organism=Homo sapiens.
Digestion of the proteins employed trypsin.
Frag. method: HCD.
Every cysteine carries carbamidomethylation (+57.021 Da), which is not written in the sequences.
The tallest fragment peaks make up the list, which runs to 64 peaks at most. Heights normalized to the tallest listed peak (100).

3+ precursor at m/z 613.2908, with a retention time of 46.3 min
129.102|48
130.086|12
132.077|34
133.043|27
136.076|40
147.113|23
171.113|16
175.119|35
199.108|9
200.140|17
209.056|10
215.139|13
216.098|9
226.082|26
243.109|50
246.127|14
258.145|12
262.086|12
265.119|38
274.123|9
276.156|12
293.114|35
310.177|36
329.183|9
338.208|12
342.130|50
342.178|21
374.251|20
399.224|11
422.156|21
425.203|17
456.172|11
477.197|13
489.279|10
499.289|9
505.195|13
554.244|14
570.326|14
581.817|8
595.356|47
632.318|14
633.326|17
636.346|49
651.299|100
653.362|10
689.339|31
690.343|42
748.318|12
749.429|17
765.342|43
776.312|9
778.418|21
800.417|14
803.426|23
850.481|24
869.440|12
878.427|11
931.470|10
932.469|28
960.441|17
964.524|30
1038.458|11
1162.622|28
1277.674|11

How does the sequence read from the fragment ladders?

The precursor ion (m/z 613.2908, charge 3+) has a neutral mass of 1836.851 Da.

y series, reading in from the C-terminus, initial value water plus a proton (19.018):
y1 147.113: +128.095 = K
y2 310.177: +163.064 = Y
y3 425.203: +115.026 = D
y4 554.244: +129.041 = perhaps E
y5 651.299: +97.055 = P
y6 765.342: +114.043 = N
y7 878.427: +113.085 = L/I
y8 1038.458: +160.031 = C(+57.02)
The whole peptide (MH+) lies 799.40 above the last y ion, matching a gap, left open

b ladder as read from the N-terminus, with a proton (1.007) as the base:
b2 200.140: +199.133 = a gap consistent with A + K
b3 329.183: +129.043 = E
b5 499.289: +170.106 = a gap consistent with A + V, or G + L/I
b6 570.326: +71.037 = A
b8 800.417: +230.091 = a gap consistent with E + T, or M + V
b9 960.441: +160.024 = C(+57.02)

These steps get as far as [199.133 Da]E[170.106 Da]A[230.091 Da]CLNP[129.041 Da]DYK, leaving the gaps open. Read L as L or I.

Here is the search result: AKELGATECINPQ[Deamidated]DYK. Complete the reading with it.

- AK: calculated 199.132, observed 199.133
- LG: calculated 170.106, observed 170.106
- TE: calculated 230.090, observed 230.091
- Q[Deamidated]: calculated 129.043, observed 129.041
Whole peptide: calculated 1836.856 Da, measured 1836.851.

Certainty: 99%
Labelled peaks:
m/z 129.102: y1-H2O
m/z 130.086: y1-NH3
m/z 133.043: imm. C(cam)
m/z 136.076: imm. Y
m/z 147.113: y1
m/z 200.140: b2
m/z 310.177: y2
m/z 329.183: b3
m/z 342.130: internal-PQ[Deamidated]D
m/z 425.203: y3
m/z 456.172: internal-NPQ[Deamidated]D
m/z 499.289: b5
m/z 505.195: internal-PQ[Deamidated]DY
m/z 554.244: y4
m/z 570.326: b6
m/z 651.299: y5
m/z 653.362: b7-H2O
m/z 748.318: y6-NH3
m/z 765.342: y6
m/z 800.417: b8
m/z 878.427: y7
m/z 960.441: b9
m/z 1038.458: y8